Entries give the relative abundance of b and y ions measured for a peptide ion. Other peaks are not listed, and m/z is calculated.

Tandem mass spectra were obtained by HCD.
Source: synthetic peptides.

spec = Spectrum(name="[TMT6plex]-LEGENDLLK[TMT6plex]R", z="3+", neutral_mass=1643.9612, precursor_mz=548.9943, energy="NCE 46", mass_to_charge=[175.119, 266.692, 323.234, 343.254, 379.776, 437.290, 472.297, 494.311, 529.318, 532.377, 587.343, 645.461, 651.864, 658.361, 735.932, 758.545, 772.404, 873.572, 887.431, 987.615, 1000.515, 1113.599, 1116.657, 1173.679, 1302.721], abundance=[100, 4, 5, 49, 67, 3, 44, 8, 33, 4, 6, 4, 7, 35, 4, 8, 14, 2, 56, 2, 8, 3, 1, 5, 3], ann=["y1", "y2 2+", "y3 2+", "b1", "y4 2+", "y5 2+", "b2", "y6 2+", "b3", "y2", "y8 2+", "y3", "y9 2+", "b4", "b9 2+", "y4", "b5", "y5", "b6", "y6", "b7", "b8", "y7", "y8", "y9"])

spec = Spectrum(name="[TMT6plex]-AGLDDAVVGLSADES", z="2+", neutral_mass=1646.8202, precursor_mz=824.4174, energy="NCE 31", mass_to_charge=[235.092, 301.207, 350.119, 358.229, 421.157, 471.313, 508.189, 586.340, 678.294, 701.367, 772.404, 777.362, 871.472, 970.541, 1027.562, 1140.646, 1227.678], abundance=[8, 4, 6, 3, 3, 4, 7, 10, 5, 24, 55, 6, 100, 55, 51, 21, 4], ann=["y2", "b1", "y3", "b2", "y4", "b3", "y5", "b4", "y7", "b5", "b6", "y8", "b7", "b8", "b9", "b10", "b11"])

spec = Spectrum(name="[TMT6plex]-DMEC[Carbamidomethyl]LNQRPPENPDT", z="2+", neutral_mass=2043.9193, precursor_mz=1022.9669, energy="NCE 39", mass_to_charge=[332.145, 345.197, 446.188, 476.238, 605.280, 638.802, 672.284, 765.311, 769.336, 800.376, 857.398, 878.395, 925.437, 963.438, 992.438, 1053.496, 1120.496, 1167.539, 1440.654, 1700.737], abundance=[17, 100, 4, 26, 44, 8, 9, 49, 51, 7, 5, 21, 5, 12, 25, 3, 14, 3, 5, 5], ann=["y3", "b1", "y4", "b2", "b3", "b8 2+", "y6", "b4", "y7", "b11 2+", "b12 2+", "b5", "y8", "b14 2+", "b6", "y9", "b7", "y10", "y12", "y14"])

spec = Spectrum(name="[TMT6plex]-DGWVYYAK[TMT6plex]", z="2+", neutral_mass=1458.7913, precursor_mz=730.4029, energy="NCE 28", mass_to_charge=[345.197, 376.276, 402.219, 447.313, 588.298, 610.376, 687.366, 773.440, 850.430, 872.508, 1013.493, 1058.587, 1084.530, 1115.609], abundance=[50, 51, 22, 41, 68, 48, 97, 100, 43, 48, 24, 13, 16, 31], ann=["b1", "y1", "b2", "y2", "b3", "y3", "b4", "y4", "b5", "y5", "b6", "y6", "b7", "y7"])

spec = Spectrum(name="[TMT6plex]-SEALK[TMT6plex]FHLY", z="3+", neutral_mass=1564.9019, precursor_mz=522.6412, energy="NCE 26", mass_to_charge=[182.081, 295.165, 432.224, 446.245, 494.316, 517.282, 560.839, 567.850, 579.293, 630.366, 636.379, 692.921], abundance=[4, 13, 6, 2, 34, 5, 2, 100, 3, 1, 75, 2], ann=["y1", "y2", "y3", "b2", "b5 2+", "b3", "y7 2+", "b6 2+", "y4", "b4", "b7 2+", "b8 2+"])

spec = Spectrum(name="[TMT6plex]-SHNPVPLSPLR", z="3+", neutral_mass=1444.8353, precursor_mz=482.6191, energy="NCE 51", mass_to_charge=[175.119, 193.132, 227.634, 284.656, 288.203, 317.202, 333.182, 385.256, 454.261, 472.288, 568.304, 585.372, 682.425, 878.546], abundance=[34, 1, 34, 53, 2, 58, 6, 10, 100, 9, 37, 6, 24, 1], ann=["y1", "y3 2+", "b2 2+", "b3 2+", "y2", "b1", "b4 2+", "y3", "b2", "y4", "b3", "y5", "y6", "y8"])

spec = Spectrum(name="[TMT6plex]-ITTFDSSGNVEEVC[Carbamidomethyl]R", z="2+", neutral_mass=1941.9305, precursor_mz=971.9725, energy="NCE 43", mass_to_charge=[175.119, 335.150, 343.254, 434.218, 444.302, 545.350, 563.261, 692.303, 692.418, 791.372, 807.445, 894.477, 905.415, 962.436, 981.509, 1038.531, 1049.468, 1136.500, 1152.573, 1398.595, 1600.691], abundance=[81, 29, 100, 51, 54, 36, 39, 8, 19, 10, 58, 12, 3, 9, 6, 10, 7, 40, 16, 3, 4], ann=["y1", "y2", "b1", "y3", "b2", "b3", "y4", "y5", "b4", "y6", "b5", "b6", "y7", "y8", "b7", "b8", "y9", "y10", "b9", "y12", "y14"])